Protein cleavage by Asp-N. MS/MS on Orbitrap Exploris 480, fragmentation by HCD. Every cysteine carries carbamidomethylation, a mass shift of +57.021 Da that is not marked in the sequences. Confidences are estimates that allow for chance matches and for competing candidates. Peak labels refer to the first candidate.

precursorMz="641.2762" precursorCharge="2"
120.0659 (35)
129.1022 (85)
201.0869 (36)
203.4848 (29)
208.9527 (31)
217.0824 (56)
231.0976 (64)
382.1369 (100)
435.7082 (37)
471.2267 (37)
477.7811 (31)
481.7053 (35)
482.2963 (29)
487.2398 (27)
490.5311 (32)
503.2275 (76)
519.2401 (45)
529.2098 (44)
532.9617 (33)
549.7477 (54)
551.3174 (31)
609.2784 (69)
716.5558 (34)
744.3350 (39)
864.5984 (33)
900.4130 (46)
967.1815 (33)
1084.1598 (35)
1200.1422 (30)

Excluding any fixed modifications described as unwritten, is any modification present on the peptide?
Yes, the following: oxidation on M7.

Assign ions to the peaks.
120.0659 (y1 +T), 900.4130 (y8), 519.2401 (y9^2 +H), 382.1369 (b3 +DEH), 529.2098 (b4 +F), 744.3350 (b6 +SK), 481.7053 (b8^2 +M(ox)A), 231.0976 (y2-H2O), 487.2398 (y9-CH4SO^2), 217.0824 (a2), 609.2784 (p-CH4SO^2)

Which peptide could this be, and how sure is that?
DEHFSKM(ox)AAET, probability 99%

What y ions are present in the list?
y1, y8 and y9.

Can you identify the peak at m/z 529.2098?
m/z: 529.2098 | Ion: b4 | Description: the first 4 residues (DEHF), charge 1+

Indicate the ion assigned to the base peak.
That's b3 at m/z 382.1369, in other words the first 3 residues (DEH), charge 1+.